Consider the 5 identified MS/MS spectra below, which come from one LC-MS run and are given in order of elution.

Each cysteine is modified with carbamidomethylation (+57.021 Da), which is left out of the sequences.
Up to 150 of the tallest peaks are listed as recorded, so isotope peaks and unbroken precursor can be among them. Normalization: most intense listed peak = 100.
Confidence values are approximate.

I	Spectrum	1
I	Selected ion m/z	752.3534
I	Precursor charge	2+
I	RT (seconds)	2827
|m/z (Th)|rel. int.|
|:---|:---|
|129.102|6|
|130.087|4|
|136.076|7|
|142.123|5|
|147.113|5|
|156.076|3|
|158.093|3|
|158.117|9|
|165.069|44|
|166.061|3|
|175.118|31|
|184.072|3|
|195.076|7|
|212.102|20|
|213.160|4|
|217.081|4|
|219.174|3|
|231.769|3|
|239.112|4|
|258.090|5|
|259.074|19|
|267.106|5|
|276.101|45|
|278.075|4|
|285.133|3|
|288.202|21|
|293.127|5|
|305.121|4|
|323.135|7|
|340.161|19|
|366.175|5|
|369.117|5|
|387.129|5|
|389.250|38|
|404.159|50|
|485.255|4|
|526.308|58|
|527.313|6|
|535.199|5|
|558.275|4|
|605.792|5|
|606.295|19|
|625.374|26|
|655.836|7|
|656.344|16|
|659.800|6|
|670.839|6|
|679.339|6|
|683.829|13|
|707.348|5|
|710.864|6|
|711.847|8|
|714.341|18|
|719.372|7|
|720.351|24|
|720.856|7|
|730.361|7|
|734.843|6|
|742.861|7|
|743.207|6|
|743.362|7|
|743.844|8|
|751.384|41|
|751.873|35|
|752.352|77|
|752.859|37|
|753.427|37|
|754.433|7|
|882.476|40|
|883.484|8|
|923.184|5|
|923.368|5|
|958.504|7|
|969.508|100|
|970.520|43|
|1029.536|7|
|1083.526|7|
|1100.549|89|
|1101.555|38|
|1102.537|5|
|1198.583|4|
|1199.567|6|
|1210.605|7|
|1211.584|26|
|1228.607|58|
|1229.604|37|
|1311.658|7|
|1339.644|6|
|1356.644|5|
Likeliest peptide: M[Oxidation]QQMSEQVHTLR 99%
Protein: Golgin subfamily A member 2 (GOLGA2, Q08379)
Location: 411-422
Observed mass: 1502.692 Da
Interpreted peaks: 158.093 [y1-NH3], 175.118 [y1], 212.102 [b2-CH4SO], 217.081 [internal SE], 239.112 [internal HT], 258.090 [b2-H2O], 259.074 [b2-NH3], 276.101 [b2], 288.202 [y2], 340.161 [b3-CH4SO], 387.129 [b3-NH3], 389.250 [y3], 404.159 [b3], 485.255 [y8(2+)], 526.308 [y4], 527.313 [y4 iso1], 535.199 [b4], 606.295 [y10-NH3(2+)], 625.374 [y5], 720.351 [precursor-CH4SO(2+)], 720.856 [precursor-CH4SO(2+) iso1], 743.844 [precursor-NH3(2+)], 752.352 [precursor(2+)], 752.859 [precursor(2+) iso1], 882.476 [y7], 883.484 [y7 iso1], 969.508 [y8], 970.520 [y8 iso1], 1083.526 [y9-NH3], 1100.549 [y9], 1101.555 [y9 iso1], 1210.605 [y10-H2O], 1211.584 [y10-NH3], 1228.607 [y10], 1229.604 [y10 iso1], 1339.644 [y11-NH3]

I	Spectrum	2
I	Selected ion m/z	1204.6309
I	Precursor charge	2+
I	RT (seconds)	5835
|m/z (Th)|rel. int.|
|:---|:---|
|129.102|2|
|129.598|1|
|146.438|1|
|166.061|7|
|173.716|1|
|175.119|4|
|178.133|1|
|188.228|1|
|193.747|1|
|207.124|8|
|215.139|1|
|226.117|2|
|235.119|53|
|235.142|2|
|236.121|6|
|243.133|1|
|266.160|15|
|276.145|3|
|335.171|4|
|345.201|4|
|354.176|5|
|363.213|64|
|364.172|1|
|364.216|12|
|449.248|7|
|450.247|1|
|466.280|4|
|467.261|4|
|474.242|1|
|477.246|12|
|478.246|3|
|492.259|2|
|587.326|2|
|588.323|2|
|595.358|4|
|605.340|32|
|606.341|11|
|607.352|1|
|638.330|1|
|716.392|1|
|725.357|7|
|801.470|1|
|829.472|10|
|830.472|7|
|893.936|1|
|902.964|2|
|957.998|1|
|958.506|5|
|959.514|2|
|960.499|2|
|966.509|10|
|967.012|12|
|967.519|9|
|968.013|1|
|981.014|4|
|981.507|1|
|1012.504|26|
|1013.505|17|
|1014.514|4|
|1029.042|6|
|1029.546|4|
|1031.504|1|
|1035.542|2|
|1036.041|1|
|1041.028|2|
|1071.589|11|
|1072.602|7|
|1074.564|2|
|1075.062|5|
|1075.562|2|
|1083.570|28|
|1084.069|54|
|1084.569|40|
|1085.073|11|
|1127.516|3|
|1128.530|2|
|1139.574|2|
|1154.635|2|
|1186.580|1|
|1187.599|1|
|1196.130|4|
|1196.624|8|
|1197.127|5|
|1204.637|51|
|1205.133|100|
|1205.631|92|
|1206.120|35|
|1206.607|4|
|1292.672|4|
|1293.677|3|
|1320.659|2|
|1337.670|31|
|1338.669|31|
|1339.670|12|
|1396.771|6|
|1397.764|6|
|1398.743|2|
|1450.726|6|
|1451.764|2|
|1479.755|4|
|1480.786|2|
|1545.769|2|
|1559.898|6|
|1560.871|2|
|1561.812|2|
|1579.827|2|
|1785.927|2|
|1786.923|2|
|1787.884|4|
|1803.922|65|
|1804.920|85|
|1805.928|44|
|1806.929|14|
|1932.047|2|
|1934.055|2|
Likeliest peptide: LEPHKPQQIPIDSTVSFGASTR 90%
Protein: Nuclear inhibitor of protein phosphatase 1 (PPP1R8, Q12972)
Location: 101-122
Observed mass: 2407.247 Da
Interpreted peaks: 175.119 [y1], 215.139 [a2], 243.133 [b2], 354.176 [internal PQQ], 363.213 [internal PHK], 364.216 [internal PHK iso1], 449.248 [a4], 467.261 [internal PQQI], 477.246 [b4], 478.246 [b4 iso1], 492.259 [internal EPHK], 587.326 [b5-H2O], 588.323 [internal PHKPQ], 605.340 [b5], 606.341 [b5 iso1], 638.330 [y6], 725.357 [y7], 957.998 [y18-NH3(2+)], 958.506 [b8], 959.514 [b8 iso1], 966.509 [y18(2+)], 967.012 [y18(2+) iso1], 967.519 [y18(2+) iso2], 968.013 [y18(2+) iso3], 1012.504 [y10], 1013.505 [y10 iso1], 1014.514 [y10 iso2], 1071.589 [b9], 1072.602 [b9 iso1], 1074.564 [y20-H2O(2+)], 1075.062 [y20-NH3(2+)], 1075.562 [y20-NH3(2+) iso1], 1083.570 [y20(2+)], 1084.069 [y20(2+) iso1], 1084.569 [y20(2+) iso2], 1085.073 [y20(2+) iso3], 1127.516 [y11], 1139.574 [y21-NH3(2+)], 1196.130 [precursor-NH3(2+)], 1196.624 [precursor-NH3(2+) iso1], 1197.127 [precursor-NH3(2+) iso2], 1204.637 [precursor(2+)], 1205.133 [precursor(2+) iso1], 1205.631 [precursor(2+) iso2], 1320.659 [y13-NH3], 1337.670 [y13], 1338.669 [y13 iso1], 1339.670 [y13 iso2], 1396.771 [b12], 1397.764 [b12 iso1], 1785.927 [y17-H2O], 1786.923 [y17-H2O iso1], 1803.922 [y17], 1804.920 [y17 iso1], 1805.928 [y17 iso2], 1806.929 [y17 iso3]

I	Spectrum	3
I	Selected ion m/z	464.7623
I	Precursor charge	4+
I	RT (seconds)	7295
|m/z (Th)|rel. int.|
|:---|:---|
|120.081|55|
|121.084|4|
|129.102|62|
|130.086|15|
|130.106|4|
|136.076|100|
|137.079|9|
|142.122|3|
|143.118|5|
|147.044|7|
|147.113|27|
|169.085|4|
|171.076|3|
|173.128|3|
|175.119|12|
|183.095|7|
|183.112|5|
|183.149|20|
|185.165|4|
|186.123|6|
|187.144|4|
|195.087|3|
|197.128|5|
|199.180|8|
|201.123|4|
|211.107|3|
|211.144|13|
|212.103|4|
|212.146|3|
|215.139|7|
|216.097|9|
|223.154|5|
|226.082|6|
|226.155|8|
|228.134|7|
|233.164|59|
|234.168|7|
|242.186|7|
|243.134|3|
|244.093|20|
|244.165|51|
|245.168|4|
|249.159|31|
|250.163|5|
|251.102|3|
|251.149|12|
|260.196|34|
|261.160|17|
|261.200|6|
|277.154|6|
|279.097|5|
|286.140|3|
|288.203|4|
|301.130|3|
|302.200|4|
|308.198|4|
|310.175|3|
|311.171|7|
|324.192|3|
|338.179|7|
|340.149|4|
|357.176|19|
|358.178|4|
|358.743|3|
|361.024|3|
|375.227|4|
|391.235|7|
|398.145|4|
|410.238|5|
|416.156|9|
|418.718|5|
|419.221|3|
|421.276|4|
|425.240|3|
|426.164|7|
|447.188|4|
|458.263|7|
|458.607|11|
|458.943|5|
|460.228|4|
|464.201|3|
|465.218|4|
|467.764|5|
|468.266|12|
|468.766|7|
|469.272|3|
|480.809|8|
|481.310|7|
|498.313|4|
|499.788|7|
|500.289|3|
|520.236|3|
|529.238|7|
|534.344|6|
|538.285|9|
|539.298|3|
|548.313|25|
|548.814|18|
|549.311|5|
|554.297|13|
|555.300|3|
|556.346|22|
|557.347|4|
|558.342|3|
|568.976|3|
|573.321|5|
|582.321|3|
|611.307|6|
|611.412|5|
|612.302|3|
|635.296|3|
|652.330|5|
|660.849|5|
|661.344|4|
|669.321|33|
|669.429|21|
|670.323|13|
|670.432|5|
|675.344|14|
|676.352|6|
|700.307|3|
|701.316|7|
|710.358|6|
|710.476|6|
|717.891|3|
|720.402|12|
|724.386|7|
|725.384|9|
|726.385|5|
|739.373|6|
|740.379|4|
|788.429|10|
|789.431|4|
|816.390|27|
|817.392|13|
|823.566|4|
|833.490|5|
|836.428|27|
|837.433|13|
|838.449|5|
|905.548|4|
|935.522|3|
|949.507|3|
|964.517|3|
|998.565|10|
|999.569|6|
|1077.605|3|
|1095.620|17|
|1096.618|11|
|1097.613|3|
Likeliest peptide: YLNEIKPPIIHYDLK 99%
Observed mass: 1855.020 Da
Interpreted peaks: 129.102 [y1-H2O], 130.086 [y1-NH3], 130.106 [y1-H2O iso1], 136.076 [Y immonium], 137.079 [Y immonium iso1], 147.113 [y1], 242.186 [y2-H2O], 249.159 [a2], 250.163 [a2 iso1], 260.196 [y2], 261.200 [y2 iso1], 277.154 [b2], 308.198 [internal PPI], 338.179 [y5(2+)], 357.176 [internal LNE], 358.178 [internal LNE iso1], 375.227 [y3], 416.156 [internal HYD], 499.788 [y8(2+)], 500.289 [y8(2+) iso1], 520.236 [b4], 529.238 [internal IHYD], 538.285 [y4], 548.313 [y9(2+)], 548.814 [y9(2+) iso1], 549.311 [y9(2+) iso2], 558.342 [internal PPIIH], 675.344 [y5], 676.352 [y5 iso1], 739.373 [internal PIIHYD], 740.379 [internal PIIHYD iso1], 788.429 [y6], 789.431 [y6 iso1], 998.565 [y8], 999.569 [y8 iso1], 1077.605 [y9-H2O], 1095.620 [y9], 1096.618 [y9 iso1], 1097.613 [y9 iso2]

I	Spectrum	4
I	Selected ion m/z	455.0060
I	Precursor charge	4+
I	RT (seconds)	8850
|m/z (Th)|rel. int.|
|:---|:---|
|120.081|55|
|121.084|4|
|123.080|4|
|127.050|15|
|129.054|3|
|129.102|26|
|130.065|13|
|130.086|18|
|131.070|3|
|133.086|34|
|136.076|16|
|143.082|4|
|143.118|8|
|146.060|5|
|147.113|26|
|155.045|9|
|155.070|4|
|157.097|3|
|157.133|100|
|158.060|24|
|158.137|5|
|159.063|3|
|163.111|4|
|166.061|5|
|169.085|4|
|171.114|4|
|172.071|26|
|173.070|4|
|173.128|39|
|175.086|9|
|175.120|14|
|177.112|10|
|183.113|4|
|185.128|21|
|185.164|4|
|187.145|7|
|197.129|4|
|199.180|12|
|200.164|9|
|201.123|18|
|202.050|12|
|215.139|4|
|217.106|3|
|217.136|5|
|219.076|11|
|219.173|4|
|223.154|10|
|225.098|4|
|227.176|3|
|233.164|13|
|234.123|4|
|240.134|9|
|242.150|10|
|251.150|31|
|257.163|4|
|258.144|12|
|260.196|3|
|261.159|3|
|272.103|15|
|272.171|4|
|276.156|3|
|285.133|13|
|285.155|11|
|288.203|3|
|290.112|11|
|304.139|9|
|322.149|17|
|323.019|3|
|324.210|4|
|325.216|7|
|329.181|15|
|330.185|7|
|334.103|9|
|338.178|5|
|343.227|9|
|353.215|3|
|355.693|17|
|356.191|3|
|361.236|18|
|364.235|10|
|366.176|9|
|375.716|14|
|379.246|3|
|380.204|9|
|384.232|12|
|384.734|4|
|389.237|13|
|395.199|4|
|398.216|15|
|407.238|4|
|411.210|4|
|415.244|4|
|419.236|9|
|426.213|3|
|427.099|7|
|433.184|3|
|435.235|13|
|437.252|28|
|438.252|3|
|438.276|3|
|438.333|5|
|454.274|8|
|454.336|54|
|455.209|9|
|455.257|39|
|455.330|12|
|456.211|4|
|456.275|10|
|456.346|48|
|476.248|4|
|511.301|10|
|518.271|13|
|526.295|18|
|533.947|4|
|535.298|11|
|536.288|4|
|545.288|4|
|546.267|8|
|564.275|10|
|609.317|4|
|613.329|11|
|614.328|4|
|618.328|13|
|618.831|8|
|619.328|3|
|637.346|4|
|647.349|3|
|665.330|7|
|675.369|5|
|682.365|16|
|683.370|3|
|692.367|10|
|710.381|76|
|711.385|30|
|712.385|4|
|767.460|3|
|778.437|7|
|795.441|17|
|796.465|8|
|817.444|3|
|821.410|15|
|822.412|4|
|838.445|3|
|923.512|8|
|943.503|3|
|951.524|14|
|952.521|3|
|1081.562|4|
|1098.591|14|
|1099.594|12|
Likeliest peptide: ALGNLLHFLQPSHIEK 99%
Protein: HEAT repeat-containing protein 6 (HEATR6, Q6AI08)
Location: 931-946
Observed mass: 1815.995 Da
Interpreted peaks: 120.081 [F immonium], 121.084 [F immonium iso1], 129.102 [y1-H2O], 130.065 [y2-NH3(2+)], 130.086 [y1-NH3], 147.113 [y1], 157.133 [a2], 158.137 [a2 iso1], 185.128 [b2], 242.150 [b3], 258.144 [y2-H2O], 276.156 [y2], 285.155 [internal LGN], 304.139 [internal PSH-H2O], 322.149 [internal PSH], 338.178 [b4-H2O], 355.693 [y6(2+)], 356.191 [y6(2+) iso1], 364.235 [internal LLH], 389.237 [y3], 398.216 [internal LHF], 411.210 [y7-NH3(2+)], 435.235 [internal PSHI], 511.301 [internal LLHF], 526.295 [y4], 564.275 [internal PSHIE], 609.317 [y10-H2O(2+)], 613.329 [y5], 614.328 [y5 iso1], 618.328 [y10(2+)], 618.831 [y10(2+) iso1], 619.328 [y10(2+) iso2], 692.367 [y6-H2O], 710.381 [y6], 711.385 [y6 iso1], 712.385 [y6 iso2], 821.410 [y7-NH3], 822.412 [y7-NH3 iso1], 838.445 [y7], 951.524 [y8], 952.521 [y8 iso1], 1081.562 [y9-NH3], 1098.591 [y9], 1099.594 [y9 iso1]

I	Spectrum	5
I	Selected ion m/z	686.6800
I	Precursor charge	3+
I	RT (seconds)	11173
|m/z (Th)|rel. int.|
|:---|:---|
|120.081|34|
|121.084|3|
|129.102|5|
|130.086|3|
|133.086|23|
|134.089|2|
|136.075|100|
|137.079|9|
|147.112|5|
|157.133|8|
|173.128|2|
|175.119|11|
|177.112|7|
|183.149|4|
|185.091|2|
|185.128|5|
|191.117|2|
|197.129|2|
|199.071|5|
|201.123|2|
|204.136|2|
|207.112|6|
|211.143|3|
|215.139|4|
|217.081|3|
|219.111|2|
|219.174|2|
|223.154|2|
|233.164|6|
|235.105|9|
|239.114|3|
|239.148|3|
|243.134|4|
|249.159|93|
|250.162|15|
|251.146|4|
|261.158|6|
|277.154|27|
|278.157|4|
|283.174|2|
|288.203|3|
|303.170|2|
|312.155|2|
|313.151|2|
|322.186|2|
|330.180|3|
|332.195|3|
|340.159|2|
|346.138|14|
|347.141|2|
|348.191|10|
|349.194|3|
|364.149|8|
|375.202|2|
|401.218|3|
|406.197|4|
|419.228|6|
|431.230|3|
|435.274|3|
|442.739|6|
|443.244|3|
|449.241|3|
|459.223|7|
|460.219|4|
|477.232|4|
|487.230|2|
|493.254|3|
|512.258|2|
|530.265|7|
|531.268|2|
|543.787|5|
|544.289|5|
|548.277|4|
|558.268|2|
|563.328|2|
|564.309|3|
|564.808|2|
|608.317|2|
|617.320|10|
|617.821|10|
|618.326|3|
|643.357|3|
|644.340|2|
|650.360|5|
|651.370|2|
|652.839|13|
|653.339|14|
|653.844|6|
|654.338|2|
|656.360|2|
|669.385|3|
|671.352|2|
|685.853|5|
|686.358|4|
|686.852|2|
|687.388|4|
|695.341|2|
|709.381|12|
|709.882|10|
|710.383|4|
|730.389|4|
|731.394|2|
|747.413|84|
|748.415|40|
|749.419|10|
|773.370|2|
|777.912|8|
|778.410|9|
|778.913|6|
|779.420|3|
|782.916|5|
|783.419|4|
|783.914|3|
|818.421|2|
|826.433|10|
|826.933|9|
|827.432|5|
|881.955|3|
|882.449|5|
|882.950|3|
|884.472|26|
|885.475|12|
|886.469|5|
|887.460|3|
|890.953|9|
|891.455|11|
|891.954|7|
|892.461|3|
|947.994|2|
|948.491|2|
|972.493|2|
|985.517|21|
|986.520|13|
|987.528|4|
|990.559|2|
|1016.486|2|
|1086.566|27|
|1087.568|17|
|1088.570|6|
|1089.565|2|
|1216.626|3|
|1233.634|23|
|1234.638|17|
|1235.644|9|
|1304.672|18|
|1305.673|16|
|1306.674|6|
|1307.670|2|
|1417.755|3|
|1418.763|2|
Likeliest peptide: YLESFLAFTTHPSQFLR as its M+1 isotope 90%
Protein: Exportin-5 (XPO5, Q9HAV4)
Location: 352-368
Observed mass: 2057.018 Da (M+1 peak)
Interpreted peaks: 120.081 [F immonium], 121.084 [F immonium iso1], 136.075 [Y immonium], 137.079 [Y immonium iso1], 157.133 [internal LA-CO], 175.119 [y1], 185.091 [internal PS], 185.128 [internal LA], 191.117 [internal AF-CO], 199.071 [internal ES-H2O], 207.112 [internal SF-CO], 215.139 [internal LE-CO], 217.081 [internal ES], 219.111 [internal AF], 233.164 [internal FL-CO], 235.105 [internal SF], 239.114 [internal TH], 243.134 [internal LE], 249.159 [a2], 250.162 [a2 iso1], 261.158 [internal FL], 277.154 [b2], 278.157 [b2 iso1], 288.203 [y2], 313.151 [internal PSQ], 330.180 [internal SFL-H2O], 332.195 [internal FLA], 340.159 [internal TTH], 346.138 [internal ESF-H2O], 347.141 [internal ESF-H2O iso1], 348.191 [internal SFL], 349.194 [internal SFL iso1], 364.149 [internal ESF], 406.197 [b3], 419.228 [internal SFLA], 435.274 [y3], 442.739 [y7(2+)], 443.244 [y7(2+) iso1], 460.219 [internal PSQF], 477.232 [internal LESF], 487.230 [internal FTTH], 543.787 [y9(2+)], 544.289 [y9(2+) iso1], 563.328 [y4], 608.317 [y10-H2O(2+)], 617.320 [y10(2+)], 617.821 [y10(2+) iso1], 618.326 [y10(2+) iso2], 650.360 [y5], 652.839 [y11(2+)], 653.339 [y11(2+) iso1], 653.844 [y11(2+) iso2], 686.358 [precursor(3+)], 695.341 [b12-H2O(2+)], 709.381 [y12(2+)], 709.882 [y12(2+) iso1], 710.383 [y12(2+) iso2], 730.389 [y6-NH3], 731.394 [y6-NH3 iso1], 747.413 [y6], 748.415 [y6 iso1], 749.419 [y6 iso2], 782.916 [y13(2+)], 783.419 [y13(2+) iso1], 783.914 [y13(2+) iso2], 826.433 [y14(2+)], 826.933 [y14(2+) iso1], 827.432 [y14(2+) iso2], 881.955 [y15-H2O(2+)], 884.472 [y7], 885.475 [y7 iso1], 890.953 [y15(2+)], 891.455 [y15(2+) iso1], 891.954 [y15(2+) iso2], 892.461 [y15(2+) iso3], 985.517 [y8], 986.520 [y8 iso1], 987.528 [y8 iso2], 1086.566 [y9], 1087.568 [y9 iso1], 1088.570 [y9 iso2], 1089.565 [y9 iso3], 1233.634 [y10], 1234.638 [y10 iso1], 1235.644 [y10 iso2], 1304.672 [y11], 1305.673 [y11 iso1], 1306.674 [y11 iso2], 1307.670 [y11 iso3], 1417.755 [y12], 1418.763 [y12 iso1]

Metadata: Biological source: Homo sapiens. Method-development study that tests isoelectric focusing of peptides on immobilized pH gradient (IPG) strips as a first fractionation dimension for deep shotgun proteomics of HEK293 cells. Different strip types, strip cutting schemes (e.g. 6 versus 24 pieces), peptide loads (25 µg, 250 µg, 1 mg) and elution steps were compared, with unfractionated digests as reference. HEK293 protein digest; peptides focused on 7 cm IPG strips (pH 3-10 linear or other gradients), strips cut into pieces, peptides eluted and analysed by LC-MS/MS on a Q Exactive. Conditions of this sample: run type: fraction series; strain: HEK293; material: cells; dose: 250 µg peptide; fraction: 06. The peptides result from digestion with trypsin. For these spectra the fragmentation method was HCD.